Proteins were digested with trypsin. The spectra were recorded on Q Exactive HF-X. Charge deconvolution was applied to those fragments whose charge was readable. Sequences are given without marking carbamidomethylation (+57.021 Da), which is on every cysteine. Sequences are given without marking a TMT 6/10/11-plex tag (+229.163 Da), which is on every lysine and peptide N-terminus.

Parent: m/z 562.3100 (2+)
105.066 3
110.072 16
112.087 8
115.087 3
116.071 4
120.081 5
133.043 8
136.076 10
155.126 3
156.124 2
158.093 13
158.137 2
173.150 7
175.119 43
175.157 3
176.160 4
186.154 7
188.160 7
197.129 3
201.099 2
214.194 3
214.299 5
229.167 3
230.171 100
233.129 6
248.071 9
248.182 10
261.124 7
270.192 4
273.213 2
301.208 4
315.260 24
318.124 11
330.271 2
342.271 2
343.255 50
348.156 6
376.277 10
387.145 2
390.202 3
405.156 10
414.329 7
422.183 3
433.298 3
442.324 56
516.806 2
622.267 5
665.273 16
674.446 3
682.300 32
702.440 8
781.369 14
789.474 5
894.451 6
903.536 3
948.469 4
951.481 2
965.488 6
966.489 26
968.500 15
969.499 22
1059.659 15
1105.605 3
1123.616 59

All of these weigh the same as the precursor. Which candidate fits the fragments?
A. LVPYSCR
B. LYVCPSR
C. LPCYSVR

Pick A, LVPYSCR. b and y ions with a match: 8 for A, 3 for B and 3 for C.

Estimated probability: 0.95
Fragment matches: 112.087: immonium R-NH3; 133.043: immonium C(cam); 136.076: immonium Y; 158.093: y1-NH3; 175.119: y1; 197.129: int(VP); 230.171: whole tag; 233.129: int(PY-CO); 248.071: int(SC); 261.124: int(PY); 315.260: a1; 318.124: y2-NH3; 343.255: b1; 348.156: int(PYS); 405.156: y3-NH3; 414.329: a2; 422.183: y3; 442.324: b2; 665.273: y5-NH3; 674.446: a4; 682.300: y5; 702.440: b4; 781.369: y6; 789.474: b5; 1123.616: prec